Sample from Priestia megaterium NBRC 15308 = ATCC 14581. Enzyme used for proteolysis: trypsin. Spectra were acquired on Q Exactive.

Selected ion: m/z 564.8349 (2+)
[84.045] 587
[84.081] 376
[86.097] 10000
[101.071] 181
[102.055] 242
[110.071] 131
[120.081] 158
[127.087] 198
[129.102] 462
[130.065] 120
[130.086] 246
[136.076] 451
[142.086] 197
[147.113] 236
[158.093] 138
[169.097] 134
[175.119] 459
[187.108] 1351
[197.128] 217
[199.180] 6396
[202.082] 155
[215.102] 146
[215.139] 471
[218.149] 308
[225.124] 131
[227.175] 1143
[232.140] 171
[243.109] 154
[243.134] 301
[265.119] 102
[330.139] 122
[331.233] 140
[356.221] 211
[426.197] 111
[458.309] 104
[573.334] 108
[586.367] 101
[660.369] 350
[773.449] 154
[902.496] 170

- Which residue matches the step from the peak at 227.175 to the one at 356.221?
  The two peaks differ by 129.046; this matches glutamate (E), residue mass 129.043.

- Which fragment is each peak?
  m/z 86.097: immonium L/I
m/z 199.180: a2
m/z 227.175: b2
m/z 84.045: immonium E-H2O
m/z 215.139: internal-IE-CO
m/z 129.102: y1-H2O
m/z 84.081: immonium K-NH3
m/z 660.369: y6
m/z 218.149: y2
m/z 243.134: internal-IE
m/z 130.086: y1-NH3
m/z 102.055: immonium E
m/z 147.113: y1
m/z 356.221: b3
m/z 101.071: immonium Q
m/z 902.496: y8
m/z 202.082: internal-SN
m/z 243.109: internal-NQ
m/z 773.449: y7
m/z 331.233: y3
m/z 225.124: internal-IE-H2O
m/z 330.139: internal-SNQ
m/z 573.334: y5

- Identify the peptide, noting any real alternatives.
  LIELSNQLAK [0.99]

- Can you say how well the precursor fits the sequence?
  With a calculated m/z of 564.8348, the error comes to +0.2 ppm.